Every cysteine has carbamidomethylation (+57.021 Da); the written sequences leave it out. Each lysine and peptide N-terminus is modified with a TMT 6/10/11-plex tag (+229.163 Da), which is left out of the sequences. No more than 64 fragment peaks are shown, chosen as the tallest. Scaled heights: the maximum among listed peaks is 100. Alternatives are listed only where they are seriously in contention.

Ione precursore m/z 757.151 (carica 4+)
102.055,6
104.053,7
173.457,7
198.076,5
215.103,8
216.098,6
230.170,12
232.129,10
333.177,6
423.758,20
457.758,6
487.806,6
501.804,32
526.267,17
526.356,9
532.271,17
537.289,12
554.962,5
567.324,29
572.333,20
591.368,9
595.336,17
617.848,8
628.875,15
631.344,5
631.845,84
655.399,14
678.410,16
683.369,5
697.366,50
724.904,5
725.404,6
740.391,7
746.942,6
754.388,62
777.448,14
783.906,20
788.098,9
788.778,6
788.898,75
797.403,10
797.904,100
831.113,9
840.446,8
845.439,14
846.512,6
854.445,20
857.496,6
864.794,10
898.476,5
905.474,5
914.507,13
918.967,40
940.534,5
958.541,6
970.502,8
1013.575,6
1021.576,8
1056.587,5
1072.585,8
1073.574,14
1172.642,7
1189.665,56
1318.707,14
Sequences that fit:
* SGKDGVMEMNSIEPAKETTTNV | very strong
PTMs: only the fixed ones
Elemental formula: C119[13C]12H220N29[15N]3O44S2
Explained intensity: 71%
From protein: Solute carrier family 2, facilitated glucose transporter member 3 (SLC2A3, P11169)
Taxon: Homo sapiens
Peaks accounted for: 797.90 b11(2+) | 631.85 b8(2+) | 788.90 b11-H2O(2+) | 754.39 b10(2+) | 1189.67 y9 | 697.37 b9(2+) | 918.97 b13(2+) | 501.80 b6(2+) | 567.32 b7(2+) | 423.76 b4(2+) | 854.45 b12(2+) | 595.34 y9(2+) | 845.44 b12-H2O(2+) | 655.40 internal-EPAK | 1318.71 y10 | 230.17 intact tag | 232.13 y2 | 864.79 b18(3+) | 831.11 b17(3+) | 788.10 b16(3+) | 526.36 internal-PAK | 215.10 y2-NH3 | 1021.58 y7 | 104.05 imm(M) | 1172.64 y9-NH3 | 216.10 internal-TN | 857.50 internal-PAKETT | 333.18 y3 | 102.06 imm(E) | 846.51 b4 | 898.48 b19(3+)

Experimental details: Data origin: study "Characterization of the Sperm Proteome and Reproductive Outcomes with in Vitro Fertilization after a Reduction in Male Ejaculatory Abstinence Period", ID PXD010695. The sample material stems from Homo sapiens. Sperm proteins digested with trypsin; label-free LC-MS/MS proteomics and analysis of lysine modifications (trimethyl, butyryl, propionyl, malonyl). Conditions of this sample: material: sperm from semen; clinical group: normal. The protease used was trypsin. Precursors were fragmented using HCD; instrument: Orbitrap Fusion.